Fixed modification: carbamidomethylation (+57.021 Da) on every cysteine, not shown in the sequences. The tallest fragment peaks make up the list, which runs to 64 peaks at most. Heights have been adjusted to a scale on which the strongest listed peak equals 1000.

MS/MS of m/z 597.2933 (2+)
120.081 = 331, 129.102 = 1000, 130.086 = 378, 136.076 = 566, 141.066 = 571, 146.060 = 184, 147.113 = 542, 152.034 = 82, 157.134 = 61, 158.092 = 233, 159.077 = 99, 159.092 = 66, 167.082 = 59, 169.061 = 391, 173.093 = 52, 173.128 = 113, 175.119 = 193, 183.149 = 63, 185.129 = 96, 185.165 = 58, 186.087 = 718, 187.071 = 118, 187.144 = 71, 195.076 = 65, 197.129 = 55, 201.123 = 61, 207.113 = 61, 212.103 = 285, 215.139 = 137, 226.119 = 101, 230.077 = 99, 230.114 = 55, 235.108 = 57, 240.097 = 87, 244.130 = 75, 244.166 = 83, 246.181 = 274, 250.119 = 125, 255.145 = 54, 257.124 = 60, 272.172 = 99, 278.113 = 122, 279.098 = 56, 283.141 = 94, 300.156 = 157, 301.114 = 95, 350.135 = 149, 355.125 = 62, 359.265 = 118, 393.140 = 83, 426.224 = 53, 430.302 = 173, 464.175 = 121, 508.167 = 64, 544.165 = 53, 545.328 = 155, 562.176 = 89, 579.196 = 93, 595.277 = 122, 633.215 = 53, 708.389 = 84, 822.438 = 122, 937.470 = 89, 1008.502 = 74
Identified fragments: y1 +K = 147.113, y2 +V = 246.181, y3 +L = 359.265, y4 +A = 430.302, y5 +D = 545.328, y6 +Y = 708.389, y7 +N = 822.438, y8 +D = 937.470, y9 +A = 1008.502, b2 +AN = 186.087, b3 +A = 257.124, y1-H2O = 129.102, y1-NH3 = 130.086, b2-NH3 = 169.061, b3-NH3 = 240.097, b4-NH3 = 355.125, a2 = 158.092, internal AL-CO = 157.134, internal AD-CO = 159.077, internal AL = 185.129, internal AD = 187.071, internal DN = 230.077, internal NY-CO = 250.119, internal NY = 278.113, internal YD = 279.098, internal DAL = 300.156, internal NAD = 301.114, internal YDA = 350.135, internal DNY = 393.140, internal ADNY = 464.175, internal DNYD = 508.167, immonium Y = 136.076
Top candidate: ANADNYDALVK
Conf.: 0.99
Alternative assignments: nothing close
Mods: none
Molecular formula: C51H80N14O19
Calculated monoisotopic mass: 1192.5724 Da
Precursor error: -0.3 ppm
Intensity explained: 65%
Backbone bonds with an ion: 9 of 10
Source protein: NADPH-dependent FMN reductase-like domain-containing protein (TDE_1065, Q73NT7)
Position in protein: 136-146
Organism: Treponema denticola
Residues the ladder does not order: A1-N2

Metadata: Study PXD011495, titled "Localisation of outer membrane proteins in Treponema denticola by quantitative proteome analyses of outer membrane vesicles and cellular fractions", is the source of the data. The biological source of the sample is Treponema denticola ATCC 35405. Digestion: trypsin. Data acquired on Q Exactive.